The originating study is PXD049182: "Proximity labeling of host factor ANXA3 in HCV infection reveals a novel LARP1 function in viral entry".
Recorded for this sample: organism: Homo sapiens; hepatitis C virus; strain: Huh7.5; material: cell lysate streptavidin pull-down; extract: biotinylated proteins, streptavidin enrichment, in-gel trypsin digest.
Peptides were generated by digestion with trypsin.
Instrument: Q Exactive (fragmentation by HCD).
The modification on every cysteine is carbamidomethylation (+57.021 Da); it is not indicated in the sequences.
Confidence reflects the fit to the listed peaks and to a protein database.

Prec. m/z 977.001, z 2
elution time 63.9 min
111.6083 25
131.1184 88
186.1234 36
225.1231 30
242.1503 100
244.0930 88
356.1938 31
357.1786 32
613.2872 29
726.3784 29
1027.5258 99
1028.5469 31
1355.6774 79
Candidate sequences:
#1 LQNELDNVSTLLEEAEK[+8.0142] - 0.90
Chemical formula: C76[13C]6H137N19[15N]2O33
Calculated mass: 1951.9830 Da
Source protein: Myosin-10 (MYH10, P35580)
Location: 1285-1301
Neutral mass: 1951.987 Da
Peaks accounted for:
111.6083 25 (?)
131.1184 88 (?)
186.1234 36 (?)
225.1231 30 (b2-NH3)
242.1503 100 (b2)
244.0930 88 (int(NE))
356.1938 31 (b3)
357.1786 32 (int(NEL))
613.2872 29 (y5)
726.3784 29 (y6)
1027.5258 99 (y9)
1028.5469 31 (?)
1355.6774 79 (y12)